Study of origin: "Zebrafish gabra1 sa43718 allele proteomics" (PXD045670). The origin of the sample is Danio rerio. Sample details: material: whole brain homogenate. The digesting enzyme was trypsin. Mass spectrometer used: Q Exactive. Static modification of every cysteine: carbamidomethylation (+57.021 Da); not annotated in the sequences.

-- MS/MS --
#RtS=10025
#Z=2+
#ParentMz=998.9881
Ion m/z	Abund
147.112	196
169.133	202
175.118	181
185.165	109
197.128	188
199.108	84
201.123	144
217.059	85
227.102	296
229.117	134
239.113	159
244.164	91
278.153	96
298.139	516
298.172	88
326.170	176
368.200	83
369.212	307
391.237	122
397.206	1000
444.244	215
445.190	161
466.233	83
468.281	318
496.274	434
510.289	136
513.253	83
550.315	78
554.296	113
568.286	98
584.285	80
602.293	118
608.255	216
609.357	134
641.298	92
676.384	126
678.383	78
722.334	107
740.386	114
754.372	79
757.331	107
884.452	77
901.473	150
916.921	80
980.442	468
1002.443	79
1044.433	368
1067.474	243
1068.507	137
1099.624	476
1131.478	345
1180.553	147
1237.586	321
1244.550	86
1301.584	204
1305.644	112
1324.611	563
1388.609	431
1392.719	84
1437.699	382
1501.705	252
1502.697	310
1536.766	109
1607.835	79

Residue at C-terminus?
The residue is arginine (R).

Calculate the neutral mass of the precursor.
1995.962 Da, where the mass equals 2 times (m/z − 1.00728).

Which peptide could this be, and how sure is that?
VPEAVISGLSPGEEYM[+15.9949]FR (99%)

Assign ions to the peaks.
  169.133 a2+
  175.118 y1+
  197.128 b2+
  298.139 int(PEA)
  298.172 a3+
  326.170 b3+
  369.212 a4+
  397.206 b4+
  468.281 a5+
  496.274 b5+
  510.289 int(PEAVI)
  568.286 y4-CH4SO+
  609.357 b6+
  678.383 b7-H2O+
  980.442 y8-CH4SO+
  1044.433 y8+
  1067.474 y9-CH4SO+
  1131.478 y9+
  1180.553 y10-CH4SO+
  1237.586 y11-CH4SO+
  1244.550 y10+
  1301.584 y11+
  1324.611 y12-CH4SO+
  1388.609 y12+
  1437.699 y13-CH4SO+
  1501.705 y13+
  1502.697 y13+ M+1
  1536.766 y14-CH4SO+

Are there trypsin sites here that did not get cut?
Zero.

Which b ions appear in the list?
b2, b3, b4, b5 and b6.

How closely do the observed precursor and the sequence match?
Computed m/z 998.9879, giving +0.2 ppm error.